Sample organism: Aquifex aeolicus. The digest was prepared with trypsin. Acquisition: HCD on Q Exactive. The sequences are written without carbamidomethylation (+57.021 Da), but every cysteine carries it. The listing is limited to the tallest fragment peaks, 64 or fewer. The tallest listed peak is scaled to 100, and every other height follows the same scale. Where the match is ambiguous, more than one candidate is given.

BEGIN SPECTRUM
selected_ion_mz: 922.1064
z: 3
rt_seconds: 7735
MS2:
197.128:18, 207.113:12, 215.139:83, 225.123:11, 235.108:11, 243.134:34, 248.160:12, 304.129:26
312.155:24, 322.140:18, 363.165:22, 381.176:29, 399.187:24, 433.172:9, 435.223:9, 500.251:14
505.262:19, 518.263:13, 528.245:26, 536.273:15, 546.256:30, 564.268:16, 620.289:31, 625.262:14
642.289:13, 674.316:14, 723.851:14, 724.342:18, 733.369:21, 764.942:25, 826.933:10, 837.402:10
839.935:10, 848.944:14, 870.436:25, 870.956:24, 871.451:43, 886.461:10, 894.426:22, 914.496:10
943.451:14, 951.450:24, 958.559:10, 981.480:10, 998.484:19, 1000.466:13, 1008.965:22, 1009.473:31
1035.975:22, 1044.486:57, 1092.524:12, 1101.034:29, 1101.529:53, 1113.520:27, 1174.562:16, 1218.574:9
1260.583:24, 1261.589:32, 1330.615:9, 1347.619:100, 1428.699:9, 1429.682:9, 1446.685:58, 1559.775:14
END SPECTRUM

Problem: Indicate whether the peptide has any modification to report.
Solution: No, none to report.

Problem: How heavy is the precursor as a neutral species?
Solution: Result 2763.297 Da; calc: (m/z − 1.00728) × 3.

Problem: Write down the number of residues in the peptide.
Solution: 25 residues.

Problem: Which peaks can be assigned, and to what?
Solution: 248.160: y2+ | 505.262: y4+ | 620.289: y5+ | 733.369: y6+ | 870.436: y7+ | 998.484: y8+ | 1113.520: y9+ | 1260.583: y10+ | 1347.619: y11+ | 674.316: y11++ | 1446.685: y12+ | 723.851: y12++ | 1559.775: y13+ | 837.402: y14++ | 894.426: y16++ | 951.450: y17++ | 1008.965: y18++ | 1044.486: y19++ | 1101.034: y20++ | 1174.562: y21++ | 1261.589: y23++ | 243.134: b2+ | 564.268: b5+ | 981.480: y8-NH3+ | 1330.615: y11-NH3+ | 1428.699: y12-H2O+ | 1429.682: y12-NH3+ | 1000.466: y18-NH3++ | 1035.975: y19-NH3++ | 1092.524: y20-NH3++ | 225.123: b2-H2O+ | 312.155: b3-H2O+ | 399.187: b4-H2O+ | 546.256: b5-H2O+ | 215.139: a2+ | 536.273: a5+ | 207.113: SF-CO internal | 235.108: SF internal | 304.129: SSF-H2O internal | 322.140: SSF internal | 435.223: ISSF internal | 1009.473: y18++ isotope | 1101.529: y20++ isotope

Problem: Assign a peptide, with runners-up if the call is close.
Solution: EISSFIADNGGNIVSFDQHIDEQTK (prob. 99%)

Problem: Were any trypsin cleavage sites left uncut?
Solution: No, none.